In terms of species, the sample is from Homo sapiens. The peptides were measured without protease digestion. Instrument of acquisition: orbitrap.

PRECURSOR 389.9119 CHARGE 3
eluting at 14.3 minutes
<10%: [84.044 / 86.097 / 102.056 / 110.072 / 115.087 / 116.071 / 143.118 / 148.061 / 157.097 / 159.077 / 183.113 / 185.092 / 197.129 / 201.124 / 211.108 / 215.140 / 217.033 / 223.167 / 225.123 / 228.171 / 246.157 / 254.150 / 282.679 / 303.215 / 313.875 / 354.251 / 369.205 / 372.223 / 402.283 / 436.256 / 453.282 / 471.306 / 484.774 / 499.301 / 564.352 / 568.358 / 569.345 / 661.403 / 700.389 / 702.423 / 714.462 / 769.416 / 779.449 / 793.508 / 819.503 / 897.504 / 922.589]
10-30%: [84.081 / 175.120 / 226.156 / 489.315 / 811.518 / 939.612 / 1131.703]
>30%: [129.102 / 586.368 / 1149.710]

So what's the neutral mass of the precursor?
Computed: 1166.714 Da. Method: (m/z − 1.00728) × 3.

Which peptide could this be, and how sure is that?
EVKPKPSVKR
Estimated confidence: almost certain, 99%

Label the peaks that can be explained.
[(586.368, "y5"), (811.518, "y7"), (226.156, "internal KP"), (489.315, "y4"), (939.612, "y8"), (84.081, "immonium K-NH3"), (175.120, "y1"), (201.124, "a2"), (402.283, "y3"), (922.589, "y8-NH3"), (714.462, "y6"), (436.256, "b4-H2O"), (564.352, "b5-H2O"), (568.358, "y5-H2O"), (661.403, "b6-H2O"), (303.215, "y2"), (84.044, "immonium E-H2O"), (102.056, "a1"), (354.251, "internal KPK"), (793.508, "y7-H2O"), (185.092, "internal PS"), (313.875, "y8^3"), (569.345, "y5-NH3"), (157.097, "internal PS-CO"), (471.306, "y4-H2O"), (211.108, "b2-H2O"), (282.679, "b5-H2O^2"), (228.171, "internal VK")]